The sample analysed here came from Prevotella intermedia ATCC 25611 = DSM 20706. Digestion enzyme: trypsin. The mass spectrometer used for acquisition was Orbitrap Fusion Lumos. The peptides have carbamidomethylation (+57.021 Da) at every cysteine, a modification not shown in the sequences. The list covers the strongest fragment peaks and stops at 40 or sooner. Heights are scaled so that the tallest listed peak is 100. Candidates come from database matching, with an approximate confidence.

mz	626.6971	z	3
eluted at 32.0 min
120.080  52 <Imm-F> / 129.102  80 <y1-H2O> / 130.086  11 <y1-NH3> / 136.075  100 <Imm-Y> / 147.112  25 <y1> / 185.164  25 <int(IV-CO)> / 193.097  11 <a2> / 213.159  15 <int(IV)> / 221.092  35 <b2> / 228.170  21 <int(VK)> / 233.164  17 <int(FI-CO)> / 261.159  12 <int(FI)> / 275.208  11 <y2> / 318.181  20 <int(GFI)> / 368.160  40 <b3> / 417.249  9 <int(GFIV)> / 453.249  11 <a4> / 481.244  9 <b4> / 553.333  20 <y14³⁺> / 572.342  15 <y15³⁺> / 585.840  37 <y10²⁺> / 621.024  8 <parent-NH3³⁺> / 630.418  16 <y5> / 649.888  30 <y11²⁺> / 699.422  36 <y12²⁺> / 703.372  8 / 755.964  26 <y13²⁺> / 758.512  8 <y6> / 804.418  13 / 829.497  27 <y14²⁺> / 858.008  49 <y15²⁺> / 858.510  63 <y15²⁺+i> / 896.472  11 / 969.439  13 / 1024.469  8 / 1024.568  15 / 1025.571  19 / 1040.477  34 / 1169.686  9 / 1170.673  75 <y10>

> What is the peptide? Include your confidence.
{"YGFIVKPEAN(+0.98)KLEIKK": "95%"}